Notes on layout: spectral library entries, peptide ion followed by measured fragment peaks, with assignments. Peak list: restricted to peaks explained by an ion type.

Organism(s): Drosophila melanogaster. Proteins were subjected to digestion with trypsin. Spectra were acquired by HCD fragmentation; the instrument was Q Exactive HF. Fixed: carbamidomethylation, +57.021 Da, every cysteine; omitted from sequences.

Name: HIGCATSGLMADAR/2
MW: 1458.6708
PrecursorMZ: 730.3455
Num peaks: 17
110.072 65 immonium H
175.119 17 y1
223.156 100 a2
246.156 70 y2
251.150 61 b2
290.160 9 b3-H2O
468.198 3 b4
733.364 6 y7
802.379 13 y8-H2O
820.399 10 y8
921.455 13 y9
992.488 11 y10
1152.516 7 y11
1153.511 7 y11 iso1
1209.535 90 y12
1214.528 7 b12
1322.632 14 y13
Estimated probability: 0.99